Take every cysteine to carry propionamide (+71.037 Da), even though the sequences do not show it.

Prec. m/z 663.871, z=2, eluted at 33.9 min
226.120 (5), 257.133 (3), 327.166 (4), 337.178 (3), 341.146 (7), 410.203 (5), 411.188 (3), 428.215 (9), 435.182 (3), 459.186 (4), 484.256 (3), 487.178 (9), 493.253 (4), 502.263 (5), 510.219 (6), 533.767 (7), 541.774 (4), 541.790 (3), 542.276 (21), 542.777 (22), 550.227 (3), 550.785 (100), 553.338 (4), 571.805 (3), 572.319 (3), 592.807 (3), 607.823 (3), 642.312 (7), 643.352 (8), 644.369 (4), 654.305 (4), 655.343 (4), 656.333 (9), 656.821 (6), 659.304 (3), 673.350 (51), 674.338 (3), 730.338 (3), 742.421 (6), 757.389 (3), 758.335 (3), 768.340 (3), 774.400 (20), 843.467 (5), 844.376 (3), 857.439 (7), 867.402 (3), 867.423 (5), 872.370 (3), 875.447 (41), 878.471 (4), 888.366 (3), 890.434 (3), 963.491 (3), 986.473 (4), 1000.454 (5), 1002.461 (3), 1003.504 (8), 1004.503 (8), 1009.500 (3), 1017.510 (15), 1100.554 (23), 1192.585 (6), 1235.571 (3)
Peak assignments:
  226.120 int. PQ
  327.166 int. PQT
  337.178 y6^2+
  341.146 int. PEN
  428.215 int. PQTT
  493.253 y9-H2O^2+
  502.263 y9^2+
  541.774 y10-H2O^2+
  542.276 y10-NH3^2+
  542.777 y10-NH3^2+ 13C
  550.785 y10^2+
  553.338 b5
  654.305 int. PQTTPE
  655.343 prec-NH3^2+
  656.333 y6-NH3
  673.350 y6
  774.400 y7
  857.439 y8-H2O
  875.447 y8
  986.473 y9-NH3
  1003.504 y9
  1004.503 y9 13C
  1100.554 y10
Best match: LLPQTTPENVSK (confidence 90%)
Chemical formula: C58H99N15O20
Theoretical neutral mass: 1325.7191 Da
Backbone bonds with an ion: 5 of 11
Neutral mass: 1325.727 Da
Residues the ladder does not order: P7-K12

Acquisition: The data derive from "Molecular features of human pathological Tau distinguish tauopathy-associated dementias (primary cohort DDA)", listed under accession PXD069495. Organism: Homo sapiens. Sample conditions: material: cerebral cortex; clinical group: chronic traumatic encephalopathy; extract: sarkosyl-insoluble fraction. Proteins were proteolysed with trypsin. The instrument was timsTOF Pro.